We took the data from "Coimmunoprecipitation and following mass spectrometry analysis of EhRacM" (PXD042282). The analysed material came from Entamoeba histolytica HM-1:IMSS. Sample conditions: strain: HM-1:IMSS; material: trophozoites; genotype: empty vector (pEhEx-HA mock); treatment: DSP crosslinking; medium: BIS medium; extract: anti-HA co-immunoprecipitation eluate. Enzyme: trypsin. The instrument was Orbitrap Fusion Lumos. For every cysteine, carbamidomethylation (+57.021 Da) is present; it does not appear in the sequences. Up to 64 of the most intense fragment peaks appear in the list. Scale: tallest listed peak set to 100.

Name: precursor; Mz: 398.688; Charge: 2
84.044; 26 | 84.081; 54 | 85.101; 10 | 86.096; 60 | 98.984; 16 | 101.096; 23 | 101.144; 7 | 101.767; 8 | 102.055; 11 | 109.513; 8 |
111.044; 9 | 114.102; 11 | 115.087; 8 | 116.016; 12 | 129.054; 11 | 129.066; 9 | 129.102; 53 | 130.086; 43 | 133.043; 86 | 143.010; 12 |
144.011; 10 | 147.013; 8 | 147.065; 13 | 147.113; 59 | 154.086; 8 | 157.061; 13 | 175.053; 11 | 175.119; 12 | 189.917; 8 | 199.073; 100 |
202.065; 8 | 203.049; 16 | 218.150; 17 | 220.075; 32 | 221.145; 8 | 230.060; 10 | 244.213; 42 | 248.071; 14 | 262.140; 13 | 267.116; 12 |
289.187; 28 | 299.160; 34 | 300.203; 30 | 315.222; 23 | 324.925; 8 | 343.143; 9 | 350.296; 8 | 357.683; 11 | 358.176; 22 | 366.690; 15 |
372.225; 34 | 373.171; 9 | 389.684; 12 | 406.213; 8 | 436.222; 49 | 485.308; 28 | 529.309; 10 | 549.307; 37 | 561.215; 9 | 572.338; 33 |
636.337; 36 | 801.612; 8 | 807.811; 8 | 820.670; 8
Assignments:
| m/z | ion |
|---|---|
| 147.113 | y1 |
| 218.150 | y2 |
| 289.187 | y3 |
| 436.222 | y4 |
| 549.307 | y5 |
| 636.337 | y6 |
| 248.071 | b2 |
| 129.102 | y1-H2O |
| 130.086 | y1-NH3 |
| 372.225 | y4-CH4SO |
| 485.308 | y5-CH4SO |
| 572.338 | y6-CH4SO |
| 230.060 | b2-H2O |
| 343.143 | b3-H2O |
| 561.215 | b5-H2O |
| 133.043 | a1 |
| 220.075 | a2 |
| 366.690 | p-CH4SO++ |
| 389.684 | p-H2O++ |
| 84.081 | imm K-NH3 |
| 86.096 | imm L/I |
Proposed peptides:
  CSIM(ox)AAK	0.99
Modifications: oxidation on M4
Theoretical neutral mass: 795.3619 Da
Matched intensity: 53%
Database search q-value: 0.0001
Observed mass: 795.361 Da
Residues whose order the peaks leave open: none